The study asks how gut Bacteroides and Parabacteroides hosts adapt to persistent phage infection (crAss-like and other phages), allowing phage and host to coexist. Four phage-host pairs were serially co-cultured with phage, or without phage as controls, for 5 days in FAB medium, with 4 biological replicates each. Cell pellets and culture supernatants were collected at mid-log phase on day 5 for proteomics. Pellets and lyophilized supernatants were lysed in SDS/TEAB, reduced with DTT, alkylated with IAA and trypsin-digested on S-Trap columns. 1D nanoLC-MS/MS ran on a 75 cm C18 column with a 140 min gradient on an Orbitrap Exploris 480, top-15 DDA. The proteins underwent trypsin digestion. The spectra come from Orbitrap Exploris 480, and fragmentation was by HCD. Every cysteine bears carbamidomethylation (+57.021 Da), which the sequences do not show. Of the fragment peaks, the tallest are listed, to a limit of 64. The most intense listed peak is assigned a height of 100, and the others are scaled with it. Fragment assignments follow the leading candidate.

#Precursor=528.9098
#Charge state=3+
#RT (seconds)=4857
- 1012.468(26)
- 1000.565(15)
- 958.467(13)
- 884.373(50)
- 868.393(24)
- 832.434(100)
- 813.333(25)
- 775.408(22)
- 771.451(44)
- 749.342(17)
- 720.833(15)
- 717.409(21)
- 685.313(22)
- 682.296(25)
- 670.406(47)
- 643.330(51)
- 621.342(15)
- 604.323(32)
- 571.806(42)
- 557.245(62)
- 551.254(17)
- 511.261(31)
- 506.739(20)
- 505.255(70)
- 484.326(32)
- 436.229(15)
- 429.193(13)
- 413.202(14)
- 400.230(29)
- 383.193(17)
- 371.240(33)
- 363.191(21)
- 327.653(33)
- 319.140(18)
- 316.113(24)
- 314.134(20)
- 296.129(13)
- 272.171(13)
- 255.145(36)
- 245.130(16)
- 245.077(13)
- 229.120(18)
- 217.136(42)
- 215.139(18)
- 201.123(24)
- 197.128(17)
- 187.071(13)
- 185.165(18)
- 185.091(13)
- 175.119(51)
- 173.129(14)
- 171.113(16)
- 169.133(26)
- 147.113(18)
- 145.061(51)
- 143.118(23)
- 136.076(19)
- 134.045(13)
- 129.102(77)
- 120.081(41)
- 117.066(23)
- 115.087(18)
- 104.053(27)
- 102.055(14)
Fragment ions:
- y1, 175.119
- y3, 436.229
- y4, 551.254
- y5, 682.296
- y6, 813.333
- y7, 884.373
- y8, 1012.468
- y8(2+), 506.739
- y11(2+), 685.313
- y12(2+), 720.833
- y13(2+), 749.342
- b2, 145.061
- a2, 117.066
- internal ADE, 316.113
- imm(E), 102.055
- imm(M), 104.053
- imm(F), 120.081
Peptide: SGADEIKAMMDNFR
Reliability: confident
Modified residues: none | Formula: C65H105N19O23S2 | Calculated monoisotopic mass: 1583.7072 Da | Bonds covered: 10 of 13 | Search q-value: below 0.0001 | Measured neutral mass: 1583.708 Da | Stretches of unproven order: D4-I6, N12-F13
Likely interfering peptide: GTHFNPVDLVCAVR, charge 3, m/z 528.94; its peaks: y4 505.255, b5 557.245, y5 604.323, y6 717.409, y7 832.434, b8 868.393